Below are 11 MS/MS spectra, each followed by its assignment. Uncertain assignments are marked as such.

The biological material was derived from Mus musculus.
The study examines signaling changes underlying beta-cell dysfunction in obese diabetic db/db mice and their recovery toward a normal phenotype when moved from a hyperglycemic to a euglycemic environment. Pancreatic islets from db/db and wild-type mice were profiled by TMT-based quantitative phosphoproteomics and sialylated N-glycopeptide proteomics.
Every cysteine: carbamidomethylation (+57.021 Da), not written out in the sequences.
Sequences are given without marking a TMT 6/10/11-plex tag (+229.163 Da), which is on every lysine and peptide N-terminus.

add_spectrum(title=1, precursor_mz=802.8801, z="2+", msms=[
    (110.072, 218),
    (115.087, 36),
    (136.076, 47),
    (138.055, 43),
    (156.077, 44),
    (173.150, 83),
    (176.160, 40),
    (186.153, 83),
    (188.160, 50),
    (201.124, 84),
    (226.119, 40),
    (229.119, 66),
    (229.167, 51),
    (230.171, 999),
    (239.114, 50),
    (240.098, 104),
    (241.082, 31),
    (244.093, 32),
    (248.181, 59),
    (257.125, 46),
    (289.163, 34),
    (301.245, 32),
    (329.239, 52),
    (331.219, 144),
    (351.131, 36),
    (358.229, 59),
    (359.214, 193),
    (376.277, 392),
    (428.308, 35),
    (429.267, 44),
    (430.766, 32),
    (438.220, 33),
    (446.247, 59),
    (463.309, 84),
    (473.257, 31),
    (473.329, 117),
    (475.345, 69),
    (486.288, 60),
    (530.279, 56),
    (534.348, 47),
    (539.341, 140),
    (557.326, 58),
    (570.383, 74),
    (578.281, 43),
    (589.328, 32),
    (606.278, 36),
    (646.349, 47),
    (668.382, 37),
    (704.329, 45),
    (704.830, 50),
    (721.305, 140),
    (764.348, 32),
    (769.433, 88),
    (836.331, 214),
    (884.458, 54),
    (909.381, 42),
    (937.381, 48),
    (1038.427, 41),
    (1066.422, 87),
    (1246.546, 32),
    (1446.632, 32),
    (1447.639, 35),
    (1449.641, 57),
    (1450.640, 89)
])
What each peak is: [(230.17, "whole tag"), (376.28, "y1"), (836.33, "b5"), (359.21, "b1"), (331.22, "a1"), (539.34, "y2"), (721.31, "b4"), (769.43, "y4"), (1066.42, "b7"), (446.25, "b2"), (884.46, "y5"), (937.38, "b6"), (136.08, "imm(Y)"), (578.28, "a3"), (909.38, "a6"), (1038.43, "a7"), (668.38, "y3"), (606.28, "b3"), (1246.55, "y8")]
Peptide candidates:
1. ESCN[Deamidated]DTQ[Deamidated]YK (prob. 99%)

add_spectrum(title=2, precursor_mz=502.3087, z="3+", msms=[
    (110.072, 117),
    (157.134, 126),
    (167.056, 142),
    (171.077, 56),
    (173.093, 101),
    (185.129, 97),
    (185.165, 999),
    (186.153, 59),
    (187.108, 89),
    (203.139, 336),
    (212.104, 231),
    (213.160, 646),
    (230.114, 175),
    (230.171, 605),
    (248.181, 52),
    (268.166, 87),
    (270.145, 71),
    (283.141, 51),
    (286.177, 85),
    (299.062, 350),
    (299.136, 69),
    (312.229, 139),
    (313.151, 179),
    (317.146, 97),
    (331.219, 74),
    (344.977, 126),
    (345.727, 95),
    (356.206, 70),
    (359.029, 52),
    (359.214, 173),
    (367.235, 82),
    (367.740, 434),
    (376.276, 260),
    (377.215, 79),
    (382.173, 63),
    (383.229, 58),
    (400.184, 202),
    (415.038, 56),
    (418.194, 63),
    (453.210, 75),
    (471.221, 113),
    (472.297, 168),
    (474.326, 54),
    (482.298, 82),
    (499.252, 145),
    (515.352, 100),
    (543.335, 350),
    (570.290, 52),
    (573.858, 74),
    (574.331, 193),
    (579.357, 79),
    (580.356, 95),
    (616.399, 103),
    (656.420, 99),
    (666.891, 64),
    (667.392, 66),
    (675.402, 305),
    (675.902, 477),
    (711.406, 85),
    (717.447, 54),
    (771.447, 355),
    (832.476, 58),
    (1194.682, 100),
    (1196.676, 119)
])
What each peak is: [(230.17, "whole tag"), (367.74, "y4^2"), (771.45, "b5"), (543.34, "b3"), (376.28, "y1"), (359.21, "b1"), (472.30, "b2"), (616.40, "y3-NH3"), (656.42, "b4"), (573.86, "y8^2"), (331.22, "a1"), (832.48, "y5-NH3"), (717.45, "y4-NH3")]
Peptide candidates:
1. Q[Deamidated]LALN[Deamidated]TTRK (prob. 99%)

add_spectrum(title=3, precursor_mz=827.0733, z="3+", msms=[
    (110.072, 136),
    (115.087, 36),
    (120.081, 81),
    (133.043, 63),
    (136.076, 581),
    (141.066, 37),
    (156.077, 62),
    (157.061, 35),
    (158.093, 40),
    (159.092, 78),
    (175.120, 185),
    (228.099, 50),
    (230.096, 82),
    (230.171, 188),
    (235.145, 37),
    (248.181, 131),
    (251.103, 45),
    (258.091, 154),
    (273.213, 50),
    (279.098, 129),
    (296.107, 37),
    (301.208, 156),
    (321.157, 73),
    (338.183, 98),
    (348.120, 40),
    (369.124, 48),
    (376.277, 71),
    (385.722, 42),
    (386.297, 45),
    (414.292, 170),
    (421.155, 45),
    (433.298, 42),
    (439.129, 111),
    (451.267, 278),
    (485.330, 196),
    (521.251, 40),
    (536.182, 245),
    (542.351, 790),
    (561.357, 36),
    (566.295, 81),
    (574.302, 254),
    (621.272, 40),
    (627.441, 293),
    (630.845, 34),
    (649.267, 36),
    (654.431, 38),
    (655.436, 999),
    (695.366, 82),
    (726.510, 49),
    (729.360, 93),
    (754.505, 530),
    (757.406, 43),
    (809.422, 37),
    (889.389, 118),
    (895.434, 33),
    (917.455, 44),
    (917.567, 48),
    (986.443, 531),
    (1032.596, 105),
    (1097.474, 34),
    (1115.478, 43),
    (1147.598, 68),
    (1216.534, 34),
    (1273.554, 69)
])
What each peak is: [(655.44, "b5"), (542.35, "b4"), (136.08, "imm(Y)"), (986.44, "y7"), (754.51, "b6"), (627.44, "a5"), (451.27, "y3"), (536.18, "PCYD internal"), (485.33, "b3"), (230.17, "whole tag"), (175.12, "y1"), (414.29, "b2"), (301.21, "b1"), (258.09, "PC internal"), (279.10, "YN[Deamidated] internal"), (889.39, "y6"), (439.13, "CYD internal"), (1032.60, "b8"), (338.18, "y2"), (729.36, "y5"), (230.10, "PC-CO internal"), (566.30, "y4"), (321.16, "y2-NH3"), (1273.55, "y10"), (133.04, "imm(C(cam))"), (273.21, "a1"), (726.51, "a6"), (917.57, "b7"), (251.10, "YN[Deamidated]-CO internal"), (386.30, "a2"), (421.16, "PCY internal"), (1115.48, "y8"), (158.09, "y1-NH3"), (649.27, "PCYDI internal"), (1097.47, "y8-H2O"), (1216.53, "y9")]
Peptide candidates:
1. ALAGLVYN[Deamidated]SSGTEPCYDIYR (prob. 99%)

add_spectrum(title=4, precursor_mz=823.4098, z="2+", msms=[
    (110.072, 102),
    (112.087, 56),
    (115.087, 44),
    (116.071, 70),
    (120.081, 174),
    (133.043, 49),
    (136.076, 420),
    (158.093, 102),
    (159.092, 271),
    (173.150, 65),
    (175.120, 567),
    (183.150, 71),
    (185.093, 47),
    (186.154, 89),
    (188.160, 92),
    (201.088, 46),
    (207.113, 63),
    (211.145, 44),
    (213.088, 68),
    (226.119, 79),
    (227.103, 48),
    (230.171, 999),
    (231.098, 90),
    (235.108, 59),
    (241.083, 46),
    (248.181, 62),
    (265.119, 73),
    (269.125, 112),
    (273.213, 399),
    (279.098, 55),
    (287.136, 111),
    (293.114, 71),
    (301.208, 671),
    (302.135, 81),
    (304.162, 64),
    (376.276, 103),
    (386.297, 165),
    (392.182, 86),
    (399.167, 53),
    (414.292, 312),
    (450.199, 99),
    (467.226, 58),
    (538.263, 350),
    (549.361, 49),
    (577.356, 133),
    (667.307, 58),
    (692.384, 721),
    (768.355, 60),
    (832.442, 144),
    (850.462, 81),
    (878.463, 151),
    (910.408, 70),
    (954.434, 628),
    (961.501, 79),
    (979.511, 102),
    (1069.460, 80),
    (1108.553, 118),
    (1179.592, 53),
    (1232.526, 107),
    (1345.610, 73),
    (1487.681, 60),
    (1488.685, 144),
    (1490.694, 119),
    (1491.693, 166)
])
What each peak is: [(230.17, "whole tag"), (692.38, "b4"), (301.21, "b1"), (954.43, "y7"), (175.12, "y1"), (136.08, "imm(Y)"), (273.21, "a1"), (538.26, "y4"), (414.29, "b2"), (159.09, "imm(W)"), (386.30, "a2"), (878.46, "b5"), (577.36, "b3"), (1108.55, "b7"), (287.14, "y2-NH3"), (1232.53, "y9"), (979.51, "b6"), (158.09, "y1-NH3"), (450.20, "y3-NH3"), (231.10, "TE internal"), (392.18, "IYN[Deamidated] internal"), (850.46, "a5"), (302.14, "TEA internal"), (1069.46, "y8"), (961.50, "b6-H2O"), (265.12, "YE-CO internal"), (1345.61, "y10"), (293.11, "YE internal"), (213.09, "TE-H2O internal"), (304.16, "y2"), (207.11, "AY-CO internal"), (768.36, "y6"), (235.11, "AY internal"), (667.31, "y5"), (467.23, "y3"), (112.09, "imm(R-NH3)"), (279.10, "YN[Deamidated] internal"), (1179.59, "b8"), (549.36, "a3"), (201.09, "EA internal")]
Peptide candidates:
1. AIYN[Deamidated]WTEAYER (prob. 99%)

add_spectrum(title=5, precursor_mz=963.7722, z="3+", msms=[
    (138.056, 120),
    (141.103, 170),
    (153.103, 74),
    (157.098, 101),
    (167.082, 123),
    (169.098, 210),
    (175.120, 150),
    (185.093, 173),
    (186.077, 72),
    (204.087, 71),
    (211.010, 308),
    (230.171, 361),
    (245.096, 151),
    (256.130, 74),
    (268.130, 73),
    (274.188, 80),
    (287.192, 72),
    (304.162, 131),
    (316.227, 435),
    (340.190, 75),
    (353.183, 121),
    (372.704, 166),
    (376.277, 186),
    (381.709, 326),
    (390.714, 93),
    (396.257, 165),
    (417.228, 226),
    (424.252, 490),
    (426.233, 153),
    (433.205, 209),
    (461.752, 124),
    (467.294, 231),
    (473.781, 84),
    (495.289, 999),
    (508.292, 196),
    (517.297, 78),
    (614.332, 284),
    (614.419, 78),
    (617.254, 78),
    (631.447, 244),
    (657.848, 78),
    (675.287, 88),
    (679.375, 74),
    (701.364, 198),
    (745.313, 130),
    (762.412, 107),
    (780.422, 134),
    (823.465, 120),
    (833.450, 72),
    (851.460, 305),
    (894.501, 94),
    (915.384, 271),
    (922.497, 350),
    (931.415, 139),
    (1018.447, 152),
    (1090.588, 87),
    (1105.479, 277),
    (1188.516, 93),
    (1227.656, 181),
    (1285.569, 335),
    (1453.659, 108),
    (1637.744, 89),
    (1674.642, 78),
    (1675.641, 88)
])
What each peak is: [(495.29, "b3"), (424.25, "b2"), (230.17, "whole tag"), (922.50, "b8"), (381.71, "b6-H2O^2"), (851.46, "b7"), (1105.48, "y10-H3PO4"), (467.29, "a3"), (417.23, "b7-H2O^2"), (169.10, "AP internal"), (433.21, "y3"), (185.09, "PS internal"), (141.10, "AP-CO internal"), (396.26, "a2"), (426.23, "b7^2"), (1018.45, "y9-H3PO4"), (245.10, "PM[Oxidation] internal"), (175.12, "y1"), (931.42, "y8-H3PO4"), (780.42, "b6"), (304.16, "y2"), (745.31, "y6-H3PO4"), (461.75, "b8^2"), (167.08, "PS-H2O internal"), (353.18, "PAPS internal"), (823.47, "a7"), (762.41, "b6-H2O"), (157.10, "PS-CO internal"), (894.50, "a8"), (390.71, "b6^2"), (675.29, "y12-H3PO4^2"), (1090.59, "b10"), (617.25, "y5-H3PO4"), (340.19, "b5^2"), (679.38, "b5"), (256.13, "APS internal"), (833.45, "b7-H2O"), (287.19, "b1")]
Peptide candidates:
1. GHAPSTAAPAPSPAPM[Oxidation]SSSVQS[Phospho]DEER (prob. 98%)

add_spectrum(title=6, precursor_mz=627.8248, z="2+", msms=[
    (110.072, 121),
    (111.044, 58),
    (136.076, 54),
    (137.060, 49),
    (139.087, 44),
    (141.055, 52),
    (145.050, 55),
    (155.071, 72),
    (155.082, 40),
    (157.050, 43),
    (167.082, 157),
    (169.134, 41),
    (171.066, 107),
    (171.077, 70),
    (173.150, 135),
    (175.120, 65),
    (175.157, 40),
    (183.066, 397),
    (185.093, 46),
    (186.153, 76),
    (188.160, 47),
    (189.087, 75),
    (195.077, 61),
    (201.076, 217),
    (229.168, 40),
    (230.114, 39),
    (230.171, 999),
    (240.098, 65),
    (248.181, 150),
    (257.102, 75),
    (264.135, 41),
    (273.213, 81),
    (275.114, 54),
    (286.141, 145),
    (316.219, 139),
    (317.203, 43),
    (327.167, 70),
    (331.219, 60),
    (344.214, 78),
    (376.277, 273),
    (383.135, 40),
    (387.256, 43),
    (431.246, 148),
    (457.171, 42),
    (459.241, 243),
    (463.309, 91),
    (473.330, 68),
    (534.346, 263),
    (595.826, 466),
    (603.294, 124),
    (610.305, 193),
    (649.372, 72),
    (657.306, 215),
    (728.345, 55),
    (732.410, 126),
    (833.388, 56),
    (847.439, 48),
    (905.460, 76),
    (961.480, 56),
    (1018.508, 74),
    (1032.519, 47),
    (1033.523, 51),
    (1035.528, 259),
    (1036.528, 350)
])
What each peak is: [(230.17, "whole tag"), (595.83, "precursor-CH4SO^2"), (376.28, "y1"), (534.35, "y3"), (459.24, "b2"), (657.31, "b4-CH4SO"), (431.25, "a2"), (316.22, "a1"), (732.41, "y5-CH4SO"), (463.31, "y2"), (344.21, "b1"), (649.37, "y4"), (728.35, "b5-CH4SO"), (847.44, "y6-CH4SO")]
Peptide candidates:
1. NDM[Oxidation]N[Deamidated]ASK (prob. 99%)

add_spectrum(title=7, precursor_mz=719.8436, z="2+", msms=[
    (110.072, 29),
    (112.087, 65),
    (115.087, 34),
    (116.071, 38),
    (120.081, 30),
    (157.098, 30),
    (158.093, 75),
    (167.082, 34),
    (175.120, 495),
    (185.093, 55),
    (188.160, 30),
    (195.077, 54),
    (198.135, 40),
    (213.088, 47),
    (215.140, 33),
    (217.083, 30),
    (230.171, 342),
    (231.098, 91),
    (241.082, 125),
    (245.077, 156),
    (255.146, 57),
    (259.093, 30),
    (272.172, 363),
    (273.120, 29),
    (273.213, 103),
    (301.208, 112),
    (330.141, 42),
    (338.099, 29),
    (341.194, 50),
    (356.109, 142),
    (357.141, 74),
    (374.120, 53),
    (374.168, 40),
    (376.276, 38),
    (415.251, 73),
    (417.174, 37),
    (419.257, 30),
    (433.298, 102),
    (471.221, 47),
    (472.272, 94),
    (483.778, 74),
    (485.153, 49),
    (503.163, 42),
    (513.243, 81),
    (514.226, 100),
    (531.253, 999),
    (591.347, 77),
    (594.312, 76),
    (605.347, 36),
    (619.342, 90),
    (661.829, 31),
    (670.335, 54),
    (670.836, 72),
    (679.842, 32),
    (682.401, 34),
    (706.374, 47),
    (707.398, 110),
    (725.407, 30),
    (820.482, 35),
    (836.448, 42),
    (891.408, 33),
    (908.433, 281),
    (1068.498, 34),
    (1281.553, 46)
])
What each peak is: [(531.25, "y5"), (175.12, "y1"), (230.17, "whole tag"), (908.43, "b7"), (301.21, "b1"), (273.21, "a1"), (514.23, "y5-NH3"), (472.27, "b3"), (619.34, "b4"), (513.24, "y5-H2O"), (591.35, "a4"), (158.09, "y1-NH3"), (357.14, "DPSG internal"), (415.25, "b2"), (112.09, "imm(R-NH3)"), (185.09, "PS internal"), (213.09, "DP internal"), (706.37, "b5"), (330.14, "y3-NH3"), (417.17, "y4-NH3"), (167.08, "PS-H2O internal"), (891.41, "b7-NH3"), (120.08, "imm(F)"), (157.10, "PS-CO internal"), (273.12, "y2-NH3")]
Peptide candidates:
1. ANGFSSDPSGN[Deamidated]R (prob. 99%)

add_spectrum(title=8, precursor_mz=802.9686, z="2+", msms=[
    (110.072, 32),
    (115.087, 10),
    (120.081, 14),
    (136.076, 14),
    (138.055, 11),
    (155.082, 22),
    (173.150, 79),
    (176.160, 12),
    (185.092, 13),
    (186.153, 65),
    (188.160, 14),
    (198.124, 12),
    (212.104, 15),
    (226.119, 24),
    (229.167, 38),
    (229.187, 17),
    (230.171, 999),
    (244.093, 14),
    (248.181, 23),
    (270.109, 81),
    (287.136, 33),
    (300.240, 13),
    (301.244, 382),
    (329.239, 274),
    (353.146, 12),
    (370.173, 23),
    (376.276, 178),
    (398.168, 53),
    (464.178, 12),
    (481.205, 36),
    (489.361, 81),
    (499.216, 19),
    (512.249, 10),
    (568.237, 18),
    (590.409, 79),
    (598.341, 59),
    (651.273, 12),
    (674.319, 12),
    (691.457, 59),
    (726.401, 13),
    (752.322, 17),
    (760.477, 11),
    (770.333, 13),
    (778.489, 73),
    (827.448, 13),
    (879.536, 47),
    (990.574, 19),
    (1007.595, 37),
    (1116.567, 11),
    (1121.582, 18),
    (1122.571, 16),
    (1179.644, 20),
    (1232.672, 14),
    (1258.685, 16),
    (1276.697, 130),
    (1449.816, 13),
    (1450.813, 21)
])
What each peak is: [(230.17, "whole tag"), (301.24, "a1"), (329.24, "b1"), (376.28, "y1"), (1276.70, "y10"), (270.11, "PGN[Deamidated] internal"), (489.36, "y2"), (590.41, "y3"), (778.49, "y5"), (598.34, "b4"), (691.46, "y4"), (398.17, "PGN[Deamidated]Q internal"), (879.54, "y6"), (1007.60, "y7"), (155.08, "PG internal"), (1179.64, "y9"), (499.22, "PGN[Deamidated]QT internal"), (990.57, "y7-NH3"), (1258.69, "y10-H2O"), (244.09, "N[Deamidated]Q internal"), (726.40, "b5"), (827.45, "b6"), (760.48, "y5-H2O"), (1116.57, "b9")]
Peptide candidates:
1. VPGN[Deamidated]QTSTTLK (prob. 99%)

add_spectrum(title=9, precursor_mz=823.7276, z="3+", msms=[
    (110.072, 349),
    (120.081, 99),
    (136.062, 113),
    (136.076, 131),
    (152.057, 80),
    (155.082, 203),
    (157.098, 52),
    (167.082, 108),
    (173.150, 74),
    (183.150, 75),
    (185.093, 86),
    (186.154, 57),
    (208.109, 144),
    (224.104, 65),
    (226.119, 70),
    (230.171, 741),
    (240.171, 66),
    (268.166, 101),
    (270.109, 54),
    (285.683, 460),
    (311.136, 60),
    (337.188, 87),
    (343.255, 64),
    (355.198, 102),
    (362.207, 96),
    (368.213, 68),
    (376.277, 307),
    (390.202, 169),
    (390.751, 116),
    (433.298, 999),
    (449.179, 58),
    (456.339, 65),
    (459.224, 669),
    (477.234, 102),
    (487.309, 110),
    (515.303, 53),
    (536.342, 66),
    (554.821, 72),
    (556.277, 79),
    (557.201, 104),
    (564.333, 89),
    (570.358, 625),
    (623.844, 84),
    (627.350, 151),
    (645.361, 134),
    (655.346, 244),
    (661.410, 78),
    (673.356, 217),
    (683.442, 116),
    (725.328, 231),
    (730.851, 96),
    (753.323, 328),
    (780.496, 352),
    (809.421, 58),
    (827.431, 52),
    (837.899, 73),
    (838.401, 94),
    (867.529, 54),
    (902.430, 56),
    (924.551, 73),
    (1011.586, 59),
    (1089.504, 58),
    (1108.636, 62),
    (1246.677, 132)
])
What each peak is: [(433.30, "y2"), (230.17, "whole tag"), (459.22, "b2-H3PO4"), (570.36, "y3"), (285.68, "y3^2"), (780.50, "y5"), (110.07, "imm(H)"), (753.32, "b4"), (376.28, "y1"), (655.35, "b4-H3PO4"), (725.33, "a4"), (155.08, "PG internal"), (390.20, "b1"), (683.44, "y4"), (390.75, "y5^2"), (167.08, "SP-H2O internal"), (557.20, "b2"), (355.20, "GSPL internal"), (268.17, "PGL internal"), (362.21, "a1"), (185.09, "SP internal"), (556.28, "b3-H3PO4"), (924.55, "y7"), (554.82, "y9^2"), (1108.64, "y9"), (1011.59, "y8"), (809.42, "b6-H3PO4"), (1089.50, "b8-H3PO4"), (867.53, "y6"), (157.10, "SP-CO internal")]
Peptide candidates:
1. CS[Phospho]PVPGLS[Phospho]SSPSGSPLHGK (prob. 55%)
2. CS[Phospho]PVPGLSSS[Phospho]PSGSPLHGK (prob. 30%)
3. CS[Phospho]PVPGLSS[Phospho]SPSGSPLHGK (prob. 10%)
Too few site-determining ions to place the modification firmly.

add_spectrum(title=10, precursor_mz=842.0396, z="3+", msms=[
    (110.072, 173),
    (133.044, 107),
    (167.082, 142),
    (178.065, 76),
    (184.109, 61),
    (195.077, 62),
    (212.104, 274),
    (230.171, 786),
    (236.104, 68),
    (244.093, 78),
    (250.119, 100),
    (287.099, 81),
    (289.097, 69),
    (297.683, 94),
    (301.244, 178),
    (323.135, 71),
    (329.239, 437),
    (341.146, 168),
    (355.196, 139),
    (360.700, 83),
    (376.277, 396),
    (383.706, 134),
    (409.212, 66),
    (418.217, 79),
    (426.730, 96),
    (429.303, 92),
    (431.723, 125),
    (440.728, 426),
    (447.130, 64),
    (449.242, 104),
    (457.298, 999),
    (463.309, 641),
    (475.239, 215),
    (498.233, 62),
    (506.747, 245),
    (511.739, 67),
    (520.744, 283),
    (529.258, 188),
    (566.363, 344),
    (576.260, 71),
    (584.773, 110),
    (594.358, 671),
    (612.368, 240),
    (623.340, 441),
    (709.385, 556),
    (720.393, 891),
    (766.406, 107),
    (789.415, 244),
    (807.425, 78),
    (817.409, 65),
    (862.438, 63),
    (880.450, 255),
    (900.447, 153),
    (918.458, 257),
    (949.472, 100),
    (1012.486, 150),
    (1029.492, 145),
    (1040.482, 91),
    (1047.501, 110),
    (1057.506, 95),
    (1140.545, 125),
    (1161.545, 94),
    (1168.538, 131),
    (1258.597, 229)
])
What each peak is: [(457.30, "b2"), (720.39, "y4"), (230.17, "whole tag"), (594.36, "b3"), (463.31, "y2"), (709.39, "b4"), (623.34, "y3"), (329.24, "b1"), (440.73, "b6^2"), (376.28, "y1"), (566.36, "a3"), (520.74, "b7^2"), (212.10, "PN internal"), (918.46, "y6-H3PO4"), (880.45, "b6"), (789.42, "y5-H3PO4"), (1258.60, "y9-H3PO4"), (301.24, "a1"), (110.07, "imm(H)"), (341.15, "PNE internal"), (1012.49, "a7"), (355.20, "b4^2"), (383.71, "b5^2"), (1168.54, "b8"), (1140.55, "a8"), (431.72, "b6-H2O^2"), (584.77, "b8^2"), (1047.50, "y7-H3PO4"), (766.41, "b5"), (133.04, "imm(C(cam))"), (1161.55, "y8-H3PO4"), (297.68, "b3^2"), (429.30, "a2"), (1040.48, "b7"), (360.70, "y4^2"), (287.10, "N[Deamidated]GN internal"), (244.09, "NE internal"), (576.26, "b8-NH3^2"), (323.14, "PNE-H2O internal"), (289.10, "CQ internal"), (511.74, "b7-H2O^2"), (447.13, "N[Deamidated]GNC internal"), (862.44, "b6-H2O"), (184.11, "PN-CO internal")]
Peptide candidates:
1. VQHN[Deamidated]GNCQPNEES[Phospho]PCSK (prob. 90%)

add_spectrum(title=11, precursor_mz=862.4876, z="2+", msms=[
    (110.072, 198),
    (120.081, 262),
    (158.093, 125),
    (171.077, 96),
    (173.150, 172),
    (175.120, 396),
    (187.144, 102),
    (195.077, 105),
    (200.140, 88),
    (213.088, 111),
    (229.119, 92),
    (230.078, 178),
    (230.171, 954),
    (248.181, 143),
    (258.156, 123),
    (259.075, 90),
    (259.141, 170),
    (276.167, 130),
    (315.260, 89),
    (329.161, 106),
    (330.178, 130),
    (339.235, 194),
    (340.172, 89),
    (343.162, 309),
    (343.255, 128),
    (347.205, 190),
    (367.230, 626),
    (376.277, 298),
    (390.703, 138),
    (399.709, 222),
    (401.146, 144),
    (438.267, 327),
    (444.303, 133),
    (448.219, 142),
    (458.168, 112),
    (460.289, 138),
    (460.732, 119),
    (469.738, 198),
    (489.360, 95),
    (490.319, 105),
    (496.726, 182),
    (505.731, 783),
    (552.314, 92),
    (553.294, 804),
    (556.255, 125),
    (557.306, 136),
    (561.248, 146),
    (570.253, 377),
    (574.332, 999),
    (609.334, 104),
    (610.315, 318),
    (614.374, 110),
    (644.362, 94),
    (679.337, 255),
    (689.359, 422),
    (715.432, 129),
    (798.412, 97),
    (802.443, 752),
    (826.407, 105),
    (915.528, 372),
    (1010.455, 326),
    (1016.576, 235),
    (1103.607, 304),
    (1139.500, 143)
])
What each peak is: nothing assigned
Peptide candidates: unassigned